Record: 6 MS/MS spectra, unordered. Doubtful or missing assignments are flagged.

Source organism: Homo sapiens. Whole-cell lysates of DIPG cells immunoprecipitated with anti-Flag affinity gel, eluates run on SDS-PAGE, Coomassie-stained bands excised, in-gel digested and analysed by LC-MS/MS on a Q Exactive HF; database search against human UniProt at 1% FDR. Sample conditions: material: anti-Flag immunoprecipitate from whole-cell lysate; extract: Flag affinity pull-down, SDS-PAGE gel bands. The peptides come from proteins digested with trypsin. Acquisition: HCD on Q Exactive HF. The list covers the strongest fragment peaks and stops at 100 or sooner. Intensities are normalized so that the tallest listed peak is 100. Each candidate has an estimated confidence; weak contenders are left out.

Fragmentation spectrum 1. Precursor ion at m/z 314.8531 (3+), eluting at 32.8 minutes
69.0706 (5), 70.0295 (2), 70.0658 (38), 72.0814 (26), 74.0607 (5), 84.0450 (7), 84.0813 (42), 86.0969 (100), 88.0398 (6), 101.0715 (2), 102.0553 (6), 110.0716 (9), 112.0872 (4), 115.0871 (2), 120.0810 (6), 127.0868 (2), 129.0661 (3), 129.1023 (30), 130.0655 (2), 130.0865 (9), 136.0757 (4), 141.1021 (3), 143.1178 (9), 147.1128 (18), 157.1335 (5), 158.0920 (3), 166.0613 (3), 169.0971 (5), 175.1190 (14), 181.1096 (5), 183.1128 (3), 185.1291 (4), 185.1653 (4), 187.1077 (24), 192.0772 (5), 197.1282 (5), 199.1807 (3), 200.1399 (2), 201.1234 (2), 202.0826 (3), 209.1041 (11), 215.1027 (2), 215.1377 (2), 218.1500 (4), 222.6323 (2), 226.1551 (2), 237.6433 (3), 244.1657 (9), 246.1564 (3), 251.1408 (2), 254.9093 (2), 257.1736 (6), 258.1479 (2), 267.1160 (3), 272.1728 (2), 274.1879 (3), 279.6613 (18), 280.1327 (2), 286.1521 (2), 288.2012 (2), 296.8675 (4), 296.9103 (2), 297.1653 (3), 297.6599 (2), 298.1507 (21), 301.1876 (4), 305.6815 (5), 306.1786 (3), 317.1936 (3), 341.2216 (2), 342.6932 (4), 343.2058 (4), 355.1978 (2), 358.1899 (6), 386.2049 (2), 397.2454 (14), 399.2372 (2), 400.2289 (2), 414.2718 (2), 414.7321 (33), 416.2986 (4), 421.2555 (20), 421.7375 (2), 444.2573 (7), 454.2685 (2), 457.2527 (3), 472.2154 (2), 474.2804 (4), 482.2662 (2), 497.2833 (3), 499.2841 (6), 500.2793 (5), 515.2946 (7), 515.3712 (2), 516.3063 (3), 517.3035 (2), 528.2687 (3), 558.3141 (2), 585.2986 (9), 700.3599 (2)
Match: TRLGS(-h2o)LSAR (45%) or TRLGSLS(-h2o)AR (40%)
Protein match: Centrosomal protein of 170 kDa (CEP170, Q5SW79)
Location: 1156-1164
Species: Homo sapiens
Matched peaks for the leading candidate: 175.1190 y1 | 246.1564 y2 | 515.2946 y5 | 258.1479 y5++ | 343.2058 y7++ | 421.2555 y8++ | 497.2833 b5 | 158.0920 y1-NH3 | 74.0607 a1 | 86.0969 L/I immonium | 112.0872 R-NH3 immonium

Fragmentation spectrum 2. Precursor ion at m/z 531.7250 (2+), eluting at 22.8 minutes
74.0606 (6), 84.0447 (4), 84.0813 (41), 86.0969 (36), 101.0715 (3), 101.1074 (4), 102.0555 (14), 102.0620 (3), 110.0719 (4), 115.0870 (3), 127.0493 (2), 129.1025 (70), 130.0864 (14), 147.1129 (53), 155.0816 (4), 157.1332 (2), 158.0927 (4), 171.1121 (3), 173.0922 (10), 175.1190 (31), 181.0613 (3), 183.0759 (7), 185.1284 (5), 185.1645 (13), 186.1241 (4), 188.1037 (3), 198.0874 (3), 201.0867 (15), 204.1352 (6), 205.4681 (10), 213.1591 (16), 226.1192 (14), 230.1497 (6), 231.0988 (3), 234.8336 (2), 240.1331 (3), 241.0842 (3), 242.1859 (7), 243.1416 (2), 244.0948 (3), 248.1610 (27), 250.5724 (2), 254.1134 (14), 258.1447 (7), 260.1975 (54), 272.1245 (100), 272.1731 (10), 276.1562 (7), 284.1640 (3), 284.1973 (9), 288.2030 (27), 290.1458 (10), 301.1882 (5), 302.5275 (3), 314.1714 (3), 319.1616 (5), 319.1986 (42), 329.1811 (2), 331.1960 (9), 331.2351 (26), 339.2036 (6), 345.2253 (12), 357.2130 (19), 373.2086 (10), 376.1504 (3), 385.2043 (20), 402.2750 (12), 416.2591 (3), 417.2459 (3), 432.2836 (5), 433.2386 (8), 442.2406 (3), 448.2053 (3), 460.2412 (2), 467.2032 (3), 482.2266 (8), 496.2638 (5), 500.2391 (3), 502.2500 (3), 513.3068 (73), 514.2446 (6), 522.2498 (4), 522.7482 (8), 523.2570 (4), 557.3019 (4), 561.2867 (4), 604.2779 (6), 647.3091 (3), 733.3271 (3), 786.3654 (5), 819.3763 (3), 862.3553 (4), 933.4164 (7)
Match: EAEEGC(pam)PEK (75%)
Matched peaks: 147.1129 y1 | 276.1562 y2 | 373.2086 y3 | 604.2779 y5 | 733.3271 y6 | 862.3553 y7 | 467.2032 y8++ | 201.0867 b2 | 129.1025 y1-H2O | 130.0864 y1-NH3 | 258.1447 y2-H2O | 183.0759 b2-H2O | 102.0555 a1 | 173.0922 a2 | 84.0447 E-H2O immonium | 84.0813 K-NH3 immonium | 101.1074 K immonium

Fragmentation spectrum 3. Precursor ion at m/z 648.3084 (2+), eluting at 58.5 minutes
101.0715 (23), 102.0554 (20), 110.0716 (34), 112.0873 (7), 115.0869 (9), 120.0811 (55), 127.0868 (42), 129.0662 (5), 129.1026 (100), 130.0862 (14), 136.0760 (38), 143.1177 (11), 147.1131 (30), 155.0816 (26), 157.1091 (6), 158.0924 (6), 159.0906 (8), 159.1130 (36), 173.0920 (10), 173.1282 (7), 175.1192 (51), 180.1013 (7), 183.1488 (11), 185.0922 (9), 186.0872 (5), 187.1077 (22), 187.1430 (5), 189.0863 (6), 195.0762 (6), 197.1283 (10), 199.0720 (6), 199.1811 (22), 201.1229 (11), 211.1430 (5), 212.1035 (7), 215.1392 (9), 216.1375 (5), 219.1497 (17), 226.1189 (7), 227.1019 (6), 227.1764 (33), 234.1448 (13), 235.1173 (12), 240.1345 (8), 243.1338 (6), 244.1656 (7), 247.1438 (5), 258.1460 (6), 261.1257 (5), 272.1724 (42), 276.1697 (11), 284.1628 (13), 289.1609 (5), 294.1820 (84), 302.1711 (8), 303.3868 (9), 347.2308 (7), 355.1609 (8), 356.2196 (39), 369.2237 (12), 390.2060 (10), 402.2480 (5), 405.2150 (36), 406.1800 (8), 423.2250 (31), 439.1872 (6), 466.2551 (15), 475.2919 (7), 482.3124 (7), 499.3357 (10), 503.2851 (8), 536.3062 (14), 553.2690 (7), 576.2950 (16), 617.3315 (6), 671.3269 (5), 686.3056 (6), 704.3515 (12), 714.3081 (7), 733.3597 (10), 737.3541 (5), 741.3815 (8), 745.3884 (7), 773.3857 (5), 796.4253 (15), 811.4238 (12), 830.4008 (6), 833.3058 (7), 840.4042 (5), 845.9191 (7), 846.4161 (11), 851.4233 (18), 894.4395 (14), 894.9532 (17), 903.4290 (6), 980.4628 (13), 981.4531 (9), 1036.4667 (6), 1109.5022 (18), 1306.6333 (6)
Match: SVEEFQC(pam)LNR (75%)
Matched peaks: 175.1192 y1 | 289.1609 y2 | 402.2480 y3 | 576.2950 y4 | 704.3515 y5 | 851.4233 y6 | 980.4628 y7 | 1109.5022 y8 | 187.1077 b2 | 157.1091 y1-H2O | 158.0924 y1-NH3 | 159.1130 a2 | 101.0715 Q immonium | 102.0554 E immonium | 112.0873 R-NH3 immonium | 120.0811 F immonium

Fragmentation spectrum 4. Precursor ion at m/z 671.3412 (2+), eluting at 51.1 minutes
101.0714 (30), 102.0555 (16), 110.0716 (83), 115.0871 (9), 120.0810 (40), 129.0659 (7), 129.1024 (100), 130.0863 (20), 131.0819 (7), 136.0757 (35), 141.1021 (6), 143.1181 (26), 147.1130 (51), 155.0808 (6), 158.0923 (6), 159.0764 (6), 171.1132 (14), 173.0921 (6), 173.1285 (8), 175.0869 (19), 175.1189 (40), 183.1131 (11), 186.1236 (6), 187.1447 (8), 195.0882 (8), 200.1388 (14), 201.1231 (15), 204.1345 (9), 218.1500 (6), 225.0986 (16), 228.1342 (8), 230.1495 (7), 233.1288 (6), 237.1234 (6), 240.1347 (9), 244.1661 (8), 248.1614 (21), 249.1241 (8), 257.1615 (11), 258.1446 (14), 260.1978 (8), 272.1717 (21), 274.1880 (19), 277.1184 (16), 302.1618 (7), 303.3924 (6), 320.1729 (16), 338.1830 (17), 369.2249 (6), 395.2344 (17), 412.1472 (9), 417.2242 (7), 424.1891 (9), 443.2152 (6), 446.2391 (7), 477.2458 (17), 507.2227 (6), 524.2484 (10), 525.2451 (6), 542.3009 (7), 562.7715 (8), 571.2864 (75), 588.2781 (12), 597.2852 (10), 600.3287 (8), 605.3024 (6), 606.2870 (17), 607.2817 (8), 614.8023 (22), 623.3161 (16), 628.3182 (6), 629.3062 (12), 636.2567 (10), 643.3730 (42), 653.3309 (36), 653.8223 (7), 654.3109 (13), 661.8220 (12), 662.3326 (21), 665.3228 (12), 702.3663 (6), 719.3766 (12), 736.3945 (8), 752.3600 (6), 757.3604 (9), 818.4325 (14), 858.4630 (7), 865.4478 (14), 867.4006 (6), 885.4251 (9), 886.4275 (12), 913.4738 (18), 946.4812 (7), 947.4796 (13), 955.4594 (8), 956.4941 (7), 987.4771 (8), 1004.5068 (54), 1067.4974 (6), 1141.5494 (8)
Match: ISHGEVLEW(ox)QK (75%)
Matched peaks: 147.1130 y1 | 477.2458 y3 | 606.2870 y4 | 719.3766 y5 | 818.4325 y6 | 947.4796 y7 | 1004.5068 y8 | 1141.5494 y9 | 571.2864 y9++ | 614.8023 y10++ | 201.1231 b2 | 338.1830 b3 | 524.2484 b5 | 623.3161 b6 | 736.3945 b7 | 865.4478 b8 | 129.1024 y1-H2O | 130.0863 y1-NH3 | 257.1615 y2-H2O | 258.1446 y2-NH3 | 588.2781 y4-H2O | 987.4771 y8-NH3 | 562.7715 y9-NH3++ | 183.1131 b2-H2O | 320.1729 b3-H2O | 605.3024 b6-H2O | 173.1285 a2 | 662.3326 prec-H2O++ | 101.0714 Q immonium | 102.0555 E immonium | 110.0716 H immonium

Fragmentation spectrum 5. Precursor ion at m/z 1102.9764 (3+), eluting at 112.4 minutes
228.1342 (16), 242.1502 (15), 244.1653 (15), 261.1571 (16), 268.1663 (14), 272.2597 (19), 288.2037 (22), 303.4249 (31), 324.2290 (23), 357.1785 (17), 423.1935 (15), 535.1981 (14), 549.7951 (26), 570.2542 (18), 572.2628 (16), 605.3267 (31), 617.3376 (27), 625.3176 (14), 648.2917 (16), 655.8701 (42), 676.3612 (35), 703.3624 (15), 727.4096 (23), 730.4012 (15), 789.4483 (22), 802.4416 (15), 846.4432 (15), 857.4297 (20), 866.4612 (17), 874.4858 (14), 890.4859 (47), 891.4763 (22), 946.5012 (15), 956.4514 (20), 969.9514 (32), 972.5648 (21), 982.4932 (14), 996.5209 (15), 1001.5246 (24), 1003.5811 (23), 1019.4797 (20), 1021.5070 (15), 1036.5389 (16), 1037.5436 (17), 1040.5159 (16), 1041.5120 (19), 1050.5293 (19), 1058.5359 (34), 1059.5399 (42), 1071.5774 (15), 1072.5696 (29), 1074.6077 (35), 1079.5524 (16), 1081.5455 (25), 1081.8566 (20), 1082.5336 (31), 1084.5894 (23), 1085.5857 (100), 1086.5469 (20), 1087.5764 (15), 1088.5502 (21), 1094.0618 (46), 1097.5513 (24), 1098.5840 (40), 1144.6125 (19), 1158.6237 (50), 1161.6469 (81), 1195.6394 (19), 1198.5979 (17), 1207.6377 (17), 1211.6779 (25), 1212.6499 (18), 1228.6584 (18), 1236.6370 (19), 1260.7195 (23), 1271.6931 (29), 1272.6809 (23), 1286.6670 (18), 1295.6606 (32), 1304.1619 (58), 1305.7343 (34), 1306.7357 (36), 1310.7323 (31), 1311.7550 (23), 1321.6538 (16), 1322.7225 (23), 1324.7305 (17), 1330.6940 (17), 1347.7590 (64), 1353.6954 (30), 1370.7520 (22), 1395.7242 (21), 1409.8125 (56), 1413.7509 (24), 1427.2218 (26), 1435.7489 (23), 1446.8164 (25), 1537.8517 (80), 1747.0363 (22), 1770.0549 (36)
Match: K(cam)GGISNILEELVVQPLLVSVSALTLATETVR (40%) or (cam)-KGGISNILEELVVQPLLVSVSALTLATETVR (10%)
Matched peaks for the leading candidate: 605.3267 y5 | 676.3612 y6 | 789.4483 y7 | 890.4859 y8 | 1003.5811 y9 | 1074.6077 y10 | 1161.6469 y11 | 1260.7195 y12 | 1347.7590 y13 | 1446.8164 y14 | 1770.0549 y17 | 727.4096 b7 | 1098.5840 b10 | 549.7951 b10++ | 1211.6779 b11 | 1310.7323 b12 | 655.8701 b12++ | 1409.8125 b13 | 1537.8517 b14 | 1144.6125 y11-NH3 | 1081.5455 b10-NH3 | 228.1342 int GGI | 324.2290 int PLL

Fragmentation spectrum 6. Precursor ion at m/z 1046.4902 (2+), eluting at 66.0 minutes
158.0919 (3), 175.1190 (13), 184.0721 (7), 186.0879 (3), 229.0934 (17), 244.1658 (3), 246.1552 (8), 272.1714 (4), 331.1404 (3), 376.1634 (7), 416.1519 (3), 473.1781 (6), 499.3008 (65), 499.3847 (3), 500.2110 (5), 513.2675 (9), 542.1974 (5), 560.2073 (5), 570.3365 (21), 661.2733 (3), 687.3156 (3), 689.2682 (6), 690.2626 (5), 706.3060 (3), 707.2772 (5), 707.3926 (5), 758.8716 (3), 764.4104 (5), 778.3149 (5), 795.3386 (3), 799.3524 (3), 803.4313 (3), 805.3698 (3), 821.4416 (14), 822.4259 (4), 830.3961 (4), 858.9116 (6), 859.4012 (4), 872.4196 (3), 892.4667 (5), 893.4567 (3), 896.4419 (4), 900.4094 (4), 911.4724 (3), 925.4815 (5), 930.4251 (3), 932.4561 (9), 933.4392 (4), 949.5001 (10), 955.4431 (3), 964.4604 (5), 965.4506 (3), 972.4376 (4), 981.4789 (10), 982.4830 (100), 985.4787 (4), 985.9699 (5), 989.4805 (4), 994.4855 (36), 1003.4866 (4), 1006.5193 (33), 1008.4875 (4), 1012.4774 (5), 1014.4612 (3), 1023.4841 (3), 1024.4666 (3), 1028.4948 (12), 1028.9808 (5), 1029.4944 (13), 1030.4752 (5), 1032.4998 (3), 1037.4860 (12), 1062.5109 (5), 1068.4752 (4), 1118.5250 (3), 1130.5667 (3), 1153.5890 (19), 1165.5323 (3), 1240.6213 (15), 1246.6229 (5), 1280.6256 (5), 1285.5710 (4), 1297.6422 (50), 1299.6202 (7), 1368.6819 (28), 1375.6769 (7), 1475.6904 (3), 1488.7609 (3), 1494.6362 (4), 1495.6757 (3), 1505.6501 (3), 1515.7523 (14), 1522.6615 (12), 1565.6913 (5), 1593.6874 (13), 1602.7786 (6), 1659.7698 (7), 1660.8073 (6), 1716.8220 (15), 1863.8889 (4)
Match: (cam)-GNFGGSFAGSFGGAGGHAPGVAR (35%)
Matched peaks: 175.1190 y1 | 246.1552 y2 | 499.3008 y5 | 570.3365 y6 | 707.3926 y7 | 764.4104 y8 | 821.4416 y9 | 892.4667 y10 | 949.5001 y11 | 1006.5193 y12 | 1153.5890 y13 | 1240.6213 y14 | 1297.6422 y15 | 1368.6819 y16 | 1515.7523 y17 | 1602.7786 y18 | 1659.7698 y19 | 830.3961 y19++ | 1716.8220 y20 | 858.9116 y20++ | 1863.8889 y21 | 932.4561 y21++ | 989.4805 y22++ | 229.0934 b2 | 376.1634 b3 | 795.3386 b8 | 1522.6615 b17 | 1593.6874 b18 | 158.0919 y1-NH3 | 1280.6256 y15-NH3 | 416.1519 b4-NH3 | 473.1781 b5-NH3 | 560.2073 b6-NH3 | 706.3060 b7-H2O | 707.2772 b7-NH3 | 778.3149 b8-NH3 | 1565.6913 a18 | 1037.4860 prec-H2O++ | 186.0879 int GGA